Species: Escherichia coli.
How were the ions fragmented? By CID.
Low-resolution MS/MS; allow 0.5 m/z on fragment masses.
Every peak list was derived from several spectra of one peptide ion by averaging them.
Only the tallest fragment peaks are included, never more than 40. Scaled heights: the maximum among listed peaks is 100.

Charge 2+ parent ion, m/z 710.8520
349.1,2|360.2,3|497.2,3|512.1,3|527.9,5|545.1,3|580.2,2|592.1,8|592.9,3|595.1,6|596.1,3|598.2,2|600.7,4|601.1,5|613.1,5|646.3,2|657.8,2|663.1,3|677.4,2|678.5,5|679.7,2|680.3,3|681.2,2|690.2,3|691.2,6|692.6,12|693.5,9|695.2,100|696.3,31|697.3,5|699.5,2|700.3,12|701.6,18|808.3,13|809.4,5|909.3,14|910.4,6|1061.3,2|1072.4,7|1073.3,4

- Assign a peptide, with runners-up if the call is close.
  GYQYTIPTHQGR
Certainty: 0.99
Other possibilities: nothing close

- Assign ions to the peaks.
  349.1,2 [b3+]|360.2,3 [y3+]|497.2,3 [y4+]|512.1,3 [b4+]|527.9,5 [?]|545.1,3 [?]|580.2,2 [y5-H2O+]|592.1,8 [?]|592.9,3 [?]|595.1,6 [b5-H2O+]|596.1,3 [?]|598.2,2 [y5+]|600.7,4 [y10++]|601.1,5 [?]|613.1,5 [b5+]|646.3,2 [?]|657.8,2 [?]|663.1,3 [?]|677.4,2 [?]|678.5,5 [?]|679.7,2 [?]|680.3,3 [?]|681.2,2 [?]|690.2,3 [?]|691.2,6 [?]|692.6,12 [?]|693.5,9 [?]|695.2,100 [y6+]|696.3,31 [y6+ 13C]|697.3,5 [?]|699.5,2 [?]|700.3,12 [?]|701.6,18 [parent-H2O++]|808.3,13 [y7+]|809.4,5 [y7+ 13C]|909.3,14 [y8+]|910.4,6 [y8+ 13C]|1061.3,2 [b9+]|1072.4,7 [y9+]|1073.3,4 [y9+ 13C]

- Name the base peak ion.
  The peak at m/z 695.2 comes from y6+, that is, the last 6 residues (PTHQGR), charge 1+.

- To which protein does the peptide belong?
  Tryptophanase (tnaA, P0A853), residues 92 to 103.

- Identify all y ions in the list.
  y3, y4, y5, y6, y7, y8, y9 and y10.